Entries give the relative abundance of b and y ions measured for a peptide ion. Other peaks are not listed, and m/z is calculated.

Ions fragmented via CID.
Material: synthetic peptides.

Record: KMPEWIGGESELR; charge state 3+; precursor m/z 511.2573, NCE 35
175.119: 7 [y1], 179.101: 1 [b3++], 209.126: 1 [y3++], 243.623: 2 [b4++], 252.642: 3 [y4++],
260.143: 6 [b2], 288.203: 17 [y2], 317.164: 4 [y5++], 336.662: 16 [b5++], 345.674: 11 [y6++],
357.195: 3 [b3], 374.185: 58 [y7++], 393.204: 51 [b6++], 417.246: 16 [y3], 421.715: 46 [b7++],
430.727: 27 [y8++], 450.226: 14 [b8++], 486.238: 10 [b4], 504.278: 38 [y4], 514.747: 1 [b9++],
523.767: 4 [y9++], 558.263: 11 [b10++], 588.288: 3 [y10++], 622.784: 10 [b11++], 633.320: 14 [y5],
636.815: 38 [y11++], 672.317: 52 [b5], 679.326: 7 [b12++], 690.342: 29 [y6], 702.335: 8 [y12++],
747.363: 100 [y7], 785.401: 42 [b6], 842.423: 11 [b7], 860.447: 2 [y8], 899.444: 2 [b8],
1028.487: 1 [b9], 1046.526: 1 [y9], 1115.519: 1 [b10], 1357.646: 1 [b12]

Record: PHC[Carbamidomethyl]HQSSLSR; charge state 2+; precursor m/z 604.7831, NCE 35
175.119: 1 [y1], 235.119: 32 [b2], 262.151: 7 [y2], 275.153: 1 [y5++], 339.182: 1 [y6++],
374.153: 1 [b6++], 375.235: 1 [y3], 395.150: 1 [b3], 407.712: 1 [y7++], 462.267: 7 [y4],
474.211: 2 [b8++], 487.727: 2 [y8++], 517.727: 1 [b9++], 532.208: 1 [b4], 549.299: 2 [y5],
556.257: 1 [y9++], 660.267: 1 [b5], 747.299: 14 [b6], 814.417: 1 [y7], 834.331: 1 [b7],
947.415: 10 [b8], 974.447: 100 [y8], 1034.447: 2 [b9]

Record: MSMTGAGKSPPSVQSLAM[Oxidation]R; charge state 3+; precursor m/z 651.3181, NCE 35
219.080: 5 [b2], 253.641: 1 [y4++], 297.157: 1 [y5++], 322.154: 5 [y2], 350.120: 5 [b3],
361.187: 9 [y6++], 393.191: 31 [y3], 410.721: 4 [y7++], 426.191: 1 [b9++], 451.168: 19 [b4],
454.237: 1 [y8++], 474.717: 5 [b10++], 502.763: 5 [y9++], 506.276: 22 [y4], 508.189: 5 [b5],
523.244: 5 [b11++], 551.290: 94 [y10++], 566.760: 7 [b12++], 579.227: 27 [b6], 593.308: 67 [y5],
594.806: 33 [y11++], 616.294: 18 [b13++], 636.248: 6 [b7], 658.853: 4 [y12++], 680.323: 24 [b14++],
687.364: 54 [y13++], 721.366: 62 [y6], 722.882: 46 [y14++], 723.839: 33 [b15++], 751.393: 74 [y15++],
764.343: 13 [b8], 780.381: 19 [b16++], 801.917: 100 [y16++], 815.900: 7 [b17++], 820.435: 8 [y7],
851.375: 36 [b9], 867.437: 48 [y17++], 889.418: 8 [b18++], 907.467: 8 [y8], 910.953: 36 [y18++],
948.428: 3 [b10], 1004.519: 10 [y9], 1045.480: 1 [b11], 1101.572: 4 [y10], 1132.513: 6 [b12],
1188.604: 2 [y11], 1231.581: 8 [b13], 1359.640: 1 [b14]